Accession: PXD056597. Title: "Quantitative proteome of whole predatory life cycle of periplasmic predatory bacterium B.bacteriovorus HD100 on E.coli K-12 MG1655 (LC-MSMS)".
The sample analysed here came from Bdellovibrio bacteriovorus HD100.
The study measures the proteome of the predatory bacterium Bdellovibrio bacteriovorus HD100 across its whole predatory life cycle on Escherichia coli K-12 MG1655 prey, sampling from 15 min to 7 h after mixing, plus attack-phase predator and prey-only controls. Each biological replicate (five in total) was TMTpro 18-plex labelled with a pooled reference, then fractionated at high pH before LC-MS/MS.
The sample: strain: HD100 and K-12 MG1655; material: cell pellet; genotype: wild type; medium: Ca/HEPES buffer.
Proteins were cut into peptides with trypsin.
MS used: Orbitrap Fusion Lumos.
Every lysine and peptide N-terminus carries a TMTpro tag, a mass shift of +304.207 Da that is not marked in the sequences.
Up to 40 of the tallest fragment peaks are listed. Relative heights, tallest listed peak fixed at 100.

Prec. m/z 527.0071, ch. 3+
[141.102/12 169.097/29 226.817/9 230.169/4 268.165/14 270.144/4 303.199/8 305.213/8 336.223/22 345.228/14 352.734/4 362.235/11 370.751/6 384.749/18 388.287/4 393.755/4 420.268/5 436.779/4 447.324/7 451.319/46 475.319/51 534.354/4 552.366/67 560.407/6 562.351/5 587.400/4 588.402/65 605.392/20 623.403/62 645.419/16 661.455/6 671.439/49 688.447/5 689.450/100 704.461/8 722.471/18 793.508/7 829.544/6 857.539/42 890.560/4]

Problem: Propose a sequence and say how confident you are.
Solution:
1) GLLTPAVATK (confidence 0.99)

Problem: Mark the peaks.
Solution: 141.102 internal-PA-CO, 169.097 internal-PA, 268.165 internal-PAV, 270.144 internal-TPA, 303.199 y3-H2O++, 305.213 cleaved tag, 352.734 y4-H2O++, 362.235 b1, 436.779 y6-H2O++, 447.324 a2, 451.319 y1, 475.319 b2, 534.354 y2-H2O, 552.366 y2, 560.407 a3, 588.402 b3, 605.392 y3-H2O, 623.403 y3, 661.455 a4, 671.439 b4-H2O, 689.450 b4, 704.461 y4-H2O, 722.471 y4, 793.508 y5, 829.544 a6, 857.539 b6, 890.560 y6

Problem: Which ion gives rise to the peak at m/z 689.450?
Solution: m/z 689.450 represents b4, namely the first 4 residues (GLLT), charge 1+.

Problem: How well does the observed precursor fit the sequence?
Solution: The calculated value is m/z 527.0073, and the resulting error is -0.4 ppm.

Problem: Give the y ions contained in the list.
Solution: y1, y2, y3, y4, y5 and y6.